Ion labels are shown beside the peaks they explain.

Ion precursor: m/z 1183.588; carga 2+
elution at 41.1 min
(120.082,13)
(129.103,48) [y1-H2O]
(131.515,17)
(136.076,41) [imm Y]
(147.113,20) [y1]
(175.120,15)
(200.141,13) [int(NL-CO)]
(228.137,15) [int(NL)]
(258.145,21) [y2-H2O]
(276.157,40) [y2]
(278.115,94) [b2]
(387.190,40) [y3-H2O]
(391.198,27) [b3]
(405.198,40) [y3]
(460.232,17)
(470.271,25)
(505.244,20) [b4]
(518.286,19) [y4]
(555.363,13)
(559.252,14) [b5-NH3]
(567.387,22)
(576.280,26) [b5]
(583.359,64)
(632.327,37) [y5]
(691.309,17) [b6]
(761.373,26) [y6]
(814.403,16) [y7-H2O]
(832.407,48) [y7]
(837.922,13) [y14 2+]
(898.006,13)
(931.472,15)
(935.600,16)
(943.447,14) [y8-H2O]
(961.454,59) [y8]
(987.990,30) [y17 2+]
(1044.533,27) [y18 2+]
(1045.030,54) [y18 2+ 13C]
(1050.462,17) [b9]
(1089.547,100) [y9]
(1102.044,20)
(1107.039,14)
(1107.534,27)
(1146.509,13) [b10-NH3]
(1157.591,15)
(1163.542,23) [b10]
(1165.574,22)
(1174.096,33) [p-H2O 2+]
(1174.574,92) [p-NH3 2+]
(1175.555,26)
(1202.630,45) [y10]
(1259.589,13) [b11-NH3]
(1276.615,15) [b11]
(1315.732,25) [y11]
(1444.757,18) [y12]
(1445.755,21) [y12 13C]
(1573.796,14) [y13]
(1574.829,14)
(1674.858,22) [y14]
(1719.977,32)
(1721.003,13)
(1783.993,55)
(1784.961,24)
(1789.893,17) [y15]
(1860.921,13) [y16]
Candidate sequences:
- YNLNADTEELIKEAENIEEK as its M+1 isotope (probable)
Calculated mass: 2364.1333 Da
Matched intensity: 73%
Order not fixed by the main ion series: Y1-N2

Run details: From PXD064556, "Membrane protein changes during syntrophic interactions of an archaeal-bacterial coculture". Species listed for the study: Nitratidesulfovibrio vulgaris str. Hildenborough and Methanococcus maripaludis S2. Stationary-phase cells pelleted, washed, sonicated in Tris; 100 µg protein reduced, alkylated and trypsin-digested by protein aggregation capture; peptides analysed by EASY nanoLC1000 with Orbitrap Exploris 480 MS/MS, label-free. Sample conditions: material: whole cells; medium: CCMA medium, anaerobic, 37 °C; time: stationary phase. The enzyme used for digestion was trypsin. MS/MS on Orbitrap Exploris 480, fragmentation by HCD.